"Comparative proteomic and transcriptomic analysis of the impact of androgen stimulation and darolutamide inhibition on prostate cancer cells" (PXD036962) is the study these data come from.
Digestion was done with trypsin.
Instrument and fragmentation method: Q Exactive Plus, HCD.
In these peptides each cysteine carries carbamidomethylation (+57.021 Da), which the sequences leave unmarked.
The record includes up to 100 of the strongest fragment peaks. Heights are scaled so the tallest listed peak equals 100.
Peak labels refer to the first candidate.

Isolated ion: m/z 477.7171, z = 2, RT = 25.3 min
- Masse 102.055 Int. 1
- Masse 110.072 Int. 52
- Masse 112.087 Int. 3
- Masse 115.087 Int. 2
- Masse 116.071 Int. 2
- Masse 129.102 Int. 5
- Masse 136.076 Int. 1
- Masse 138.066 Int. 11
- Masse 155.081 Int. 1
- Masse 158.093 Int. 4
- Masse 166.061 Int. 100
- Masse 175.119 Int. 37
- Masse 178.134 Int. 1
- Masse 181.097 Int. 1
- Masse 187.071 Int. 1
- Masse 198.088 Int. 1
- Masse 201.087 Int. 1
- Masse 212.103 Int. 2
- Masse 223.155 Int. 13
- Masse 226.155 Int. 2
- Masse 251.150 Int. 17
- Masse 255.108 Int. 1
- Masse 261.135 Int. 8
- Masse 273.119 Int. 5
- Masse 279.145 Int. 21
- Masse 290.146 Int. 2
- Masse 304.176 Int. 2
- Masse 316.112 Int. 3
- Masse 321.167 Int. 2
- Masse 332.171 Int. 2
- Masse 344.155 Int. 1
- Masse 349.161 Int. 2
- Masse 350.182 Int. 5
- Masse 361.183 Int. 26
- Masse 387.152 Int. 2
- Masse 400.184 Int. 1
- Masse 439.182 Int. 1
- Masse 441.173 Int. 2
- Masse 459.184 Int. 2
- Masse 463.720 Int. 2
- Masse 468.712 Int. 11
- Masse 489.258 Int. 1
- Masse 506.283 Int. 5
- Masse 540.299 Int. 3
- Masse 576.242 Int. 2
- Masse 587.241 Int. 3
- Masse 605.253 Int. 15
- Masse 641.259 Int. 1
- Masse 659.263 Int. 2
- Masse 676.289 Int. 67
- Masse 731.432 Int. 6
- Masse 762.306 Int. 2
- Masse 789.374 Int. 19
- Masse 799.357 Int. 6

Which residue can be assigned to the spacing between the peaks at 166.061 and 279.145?
A residue mass of 113.084, that of leucine or isoleucine (L/I), matches the observed gap of 113.084.

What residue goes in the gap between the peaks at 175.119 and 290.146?
With a residue mass of 115.027, aspartate (D) matches the gap of 115.027.

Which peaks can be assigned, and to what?
immonium E (102.055); immonium H (110.072); immonium R-NH3 (112.087); a1+ (138.066); y1-NH3+ (158.093); b1+ (166.061); y1+ (175.119); int(DA) (187.071); int(AE) (201.087); a2+ (251.150); b2-H2O+ (261.135); y2-NH3+ (273.119); b2+ (279.145); y2+ (290.146); int(AED) (316.112); b3-H2O+ (332.171); y3-NH3+ (344.155); b3+ (350.182); y3+ (361.183); int(AEDA) (387.152); y4-NH3+ (459.184); prec-H2O++ (468.712); b5-H2O+ (576.242); y5-H2O+ (587.241); y5+ (605.253); y6-NH3+ (659.263); y6+ (676.289); b7-H2O+ (762.306); y7+ (789.374)

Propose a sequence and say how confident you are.
[Formyl]-HIAEDADR
Confidence: high

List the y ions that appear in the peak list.
y1, y2, y3, y5, y6 and y7.

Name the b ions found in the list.
b1, b2 and b3.

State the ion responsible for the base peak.
mz=166.061; ion=b1+; description=the first residue (H), charge 1+